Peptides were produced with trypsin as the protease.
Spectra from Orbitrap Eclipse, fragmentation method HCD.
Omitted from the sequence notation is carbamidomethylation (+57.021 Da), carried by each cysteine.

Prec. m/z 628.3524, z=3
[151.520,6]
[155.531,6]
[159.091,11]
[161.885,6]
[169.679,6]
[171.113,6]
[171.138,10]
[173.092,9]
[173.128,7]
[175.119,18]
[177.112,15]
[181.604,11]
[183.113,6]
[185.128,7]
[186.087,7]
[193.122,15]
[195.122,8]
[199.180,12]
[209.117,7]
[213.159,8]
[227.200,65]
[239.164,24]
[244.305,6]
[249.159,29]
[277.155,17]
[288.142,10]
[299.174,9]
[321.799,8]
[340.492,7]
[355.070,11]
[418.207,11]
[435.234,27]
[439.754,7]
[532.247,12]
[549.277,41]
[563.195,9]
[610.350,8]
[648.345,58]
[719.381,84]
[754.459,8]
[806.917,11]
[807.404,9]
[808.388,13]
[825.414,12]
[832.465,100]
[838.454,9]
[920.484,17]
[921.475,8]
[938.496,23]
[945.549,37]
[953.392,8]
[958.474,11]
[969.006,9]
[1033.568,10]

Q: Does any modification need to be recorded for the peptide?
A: No, there is none to report.

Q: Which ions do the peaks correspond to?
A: 175.119 [y1], 435.234 [y3], 549.277 [y4], 648.345 [y5], 719.381 [y6], 832.465 [y7], 945.549 [y8], 277.155 [b2], 825.414 [b7], 938.496 [b8], 418.207 [y3-NH3], 532.247 [y4-NH3], 807.404 [b7-H2O], 808.388 [b7-NH3], 920.484 [b8-H2O], 921.475 [b8-NH3], 1033.568 [b9-H2O], 249.159 [a2], 171.113 [VA internal], 185.128 [IA internal], 186.087 [AN internal]

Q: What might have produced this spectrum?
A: IYTYVANILIAVNPYR
ID confidence: 0.99
Competing matches: none close

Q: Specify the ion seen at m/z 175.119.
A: Ion y1 is the peak at m/z 175.119: the last residue (R), charge 1+.

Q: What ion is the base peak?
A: The m/z 832.465 peak is y7, meaning the last 7 residues (IAVNPYR), charge 1+.

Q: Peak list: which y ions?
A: y1, y3, y4, y5, y6, y7 and y8.

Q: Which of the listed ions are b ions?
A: b2, b7 and b8.